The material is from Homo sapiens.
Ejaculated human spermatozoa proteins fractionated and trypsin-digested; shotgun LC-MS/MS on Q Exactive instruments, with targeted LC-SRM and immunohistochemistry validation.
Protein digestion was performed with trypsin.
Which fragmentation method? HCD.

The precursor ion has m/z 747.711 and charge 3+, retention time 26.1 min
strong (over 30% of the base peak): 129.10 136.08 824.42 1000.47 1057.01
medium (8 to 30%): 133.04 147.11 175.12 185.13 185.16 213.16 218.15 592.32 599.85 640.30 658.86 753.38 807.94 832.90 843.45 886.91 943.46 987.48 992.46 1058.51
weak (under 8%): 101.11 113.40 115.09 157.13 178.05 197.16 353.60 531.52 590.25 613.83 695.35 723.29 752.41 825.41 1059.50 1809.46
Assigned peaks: {"101.11": "a1", "136.08": "Imm-Y", "157.13": "int IA-CO", "175.12": "y1", "185.13": "int IA", "640.30": "y5", "753.38": "y6", "824.42": "y7", "886.91": "y15 2+", "943.46": "y16 2+", "987.48": "y8", "1000.47": "y17 2+", "1057.01": "y18 2+", "1058.51": "y9"}
Plausible peptides:
  KLNIARN[Deamidated]EQDAYAINSYTR | 65%
  KLNIARNEQ[Deamidated]DAYAINSYTR | 30%
Protein: Acetyl-CoA acetyltransferase, mitochondrial (ACAT1, P24752)
Position in protein: 203-221
Neutral mass: 2240.111 Da